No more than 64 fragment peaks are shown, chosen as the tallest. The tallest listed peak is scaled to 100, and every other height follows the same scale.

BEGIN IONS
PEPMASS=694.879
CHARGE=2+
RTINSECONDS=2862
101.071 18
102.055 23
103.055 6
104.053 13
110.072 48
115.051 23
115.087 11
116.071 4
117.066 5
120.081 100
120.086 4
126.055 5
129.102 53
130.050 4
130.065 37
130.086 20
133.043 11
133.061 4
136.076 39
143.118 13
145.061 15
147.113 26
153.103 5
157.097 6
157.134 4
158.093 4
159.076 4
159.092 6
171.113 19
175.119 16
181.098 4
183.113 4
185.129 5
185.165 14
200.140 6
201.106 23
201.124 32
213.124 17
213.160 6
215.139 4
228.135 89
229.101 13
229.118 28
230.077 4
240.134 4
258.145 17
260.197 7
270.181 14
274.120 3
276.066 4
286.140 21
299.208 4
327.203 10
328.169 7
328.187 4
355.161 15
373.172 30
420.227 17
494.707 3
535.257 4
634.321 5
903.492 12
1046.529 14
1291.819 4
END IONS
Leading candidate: SGLDIGVLVDC[Carbamidomethyl]LK
Assignment confidence: 99%
Other possibilities: none close
Share of listed intensity explained: 24%; Bonds covered: 9 of 12; Neutral mass: 1387.743 Da
What each peak is:
129.102 y1-H2O
373.172 b4
147.113 y1
130.086 y1-NH3
420.227 y3
258.145 b3
145.061 b2
355.161 b4-H2O
903.492 y8
133.043 immonium C(cam)
260.197 y2
634.321 y5
117.066 a2
240.134 b3-H2O
535.257 y4

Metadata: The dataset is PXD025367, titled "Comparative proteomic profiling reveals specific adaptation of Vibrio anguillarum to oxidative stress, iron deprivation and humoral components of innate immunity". Material from Vibrio anguillarum was analysed. Protease for the digest: trypsin. Peptides were fragmented with HCD and the spectra were recorded on Q Exactive.